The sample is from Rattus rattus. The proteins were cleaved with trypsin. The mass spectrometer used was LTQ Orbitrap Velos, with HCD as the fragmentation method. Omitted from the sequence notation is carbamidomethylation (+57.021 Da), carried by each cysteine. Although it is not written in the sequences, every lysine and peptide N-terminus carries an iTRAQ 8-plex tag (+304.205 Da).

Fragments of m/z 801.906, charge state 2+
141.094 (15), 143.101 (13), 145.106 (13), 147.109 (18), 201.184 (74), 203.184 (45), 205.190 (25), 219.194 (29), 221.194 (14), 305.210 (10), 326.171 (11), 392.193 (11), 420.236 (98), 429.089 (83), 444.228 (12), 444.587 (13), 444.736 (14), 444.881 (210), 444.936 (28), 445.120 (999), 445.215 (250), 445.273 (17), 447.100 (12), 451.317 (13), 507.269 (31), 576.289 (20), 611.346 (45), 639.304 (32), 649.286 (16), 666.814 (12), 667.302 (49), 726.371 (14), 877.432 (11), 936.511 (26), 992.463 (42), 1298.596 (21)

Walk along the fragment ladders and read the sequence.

The neutral mass is 1601.797 Da for the 2+ precursor at m/z 801.906.

y series, C-terminal end first, starting from the mass of water plus a proton (19.018):
y1 451.317: +432.299 = K(+304.21)
y2 611.346: +160.029 = C(+57.02)
y3 726.371: +115.025 = D
y5 936.511: +210.140 = a gap that could be L/I + P
What remains between the final y ion and the whole peptide (MH+)? 666.29 = a gap, left open

Start at 1.007 (a proton) and follow the b series from the N-terminus:
b1 420.236: +419.229 = D with the terminal +304.21
b2 507.269: +87.033 = S
b3 667.302: +160.033 = C(+57.02)
b5 877.432: +210.130 = a gap that could be L/I + P
b6 992.463: +115.031 = D
MH+ - H2O - last b ion: 592.33 = a gap that could be C(+57.02) + K(+304.21)

Putting the steps together: DSC<gap 210.130>DCK. This is not a full sequence.

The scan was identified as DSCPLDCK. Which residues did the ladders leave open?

The gap of 210.130 is PL, calculated 210.137.
The whole peptide comes to 1601.800 Da, against 1601.797 measured.

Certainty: 99%
Marked peaks: 420.236 is b1, 667.302 is b3, 611.346 is y2, 992.463 is b6, 639.304 is a3, 507.269 is b2, 936.511 is y5, 649.286 is b3-H2O, 726.371 is y3, 451.317 is y1, 877.432 is b5, 305.210 is cleaved tag